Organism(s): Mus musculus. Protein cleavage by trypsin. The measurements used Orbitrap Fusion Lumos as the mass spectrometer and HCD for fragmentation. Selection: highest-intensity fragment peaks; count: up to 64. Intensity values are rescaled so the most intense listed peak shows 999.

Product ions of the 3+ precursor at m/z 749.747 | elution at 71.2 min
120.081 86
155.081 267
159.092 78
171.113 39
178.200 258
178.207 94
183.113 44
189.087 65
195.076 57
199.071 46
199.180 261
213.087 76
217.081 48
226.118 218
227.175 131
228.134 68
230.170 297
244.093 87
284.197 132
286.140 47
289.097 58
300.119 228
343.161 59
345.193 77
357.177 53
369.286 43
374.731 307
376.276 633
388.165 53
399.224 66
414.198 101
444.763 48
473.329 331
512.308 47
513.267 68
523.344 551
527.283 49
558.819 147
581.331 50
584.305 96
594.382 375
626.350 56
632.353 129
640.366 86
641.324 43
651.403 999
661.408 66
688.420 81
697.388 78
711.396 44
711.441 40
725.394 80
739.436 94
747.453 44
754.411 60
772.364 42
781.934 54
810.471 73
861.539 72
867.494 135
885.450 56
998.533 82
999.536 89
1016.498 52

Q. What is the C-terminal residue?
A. Lysine (K).

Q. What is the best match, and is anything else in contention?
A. IIGLDQVAGMSETALPGAFK[TMT6plex]
Assignment confidence: 99%

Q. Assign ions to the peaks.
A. 376.276 y(1) +K[TMT6plex]; 523.344 y(2) +F; 594.382 y(3) +A; 651.403 y(4) +G; 374.731 y(5)²⁺ +P; 861.539 y(6) +L; 227.175 b(2) +II; 284.197 b(3) +G; 512.308 b(5) +LD; 640.366 b(6) +Q; 739.436 b(7) +V; 810.471 b(8) +A; 867.494 b(9) +G; 998.533 b(10) +M; 199.180 a(2); 711.441 a(7); 155.081 int PG; 171.113 int IG; 189.087 int SE-CO; 199.071 int SE-H2O; 217.081 int SE; 226.118 int PGA; 228.134 int QV; 244.093 int DQ; 286.140 int GLD; 343.161 int DQV; 357.177 int LDQ; 399.224 int IGLD; 414.198 int GLDQ; 120.081 immonium F; 230.170 cleaved tag; 999.536 b(10) iso1

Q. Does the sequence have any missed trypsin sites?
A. Count: 0.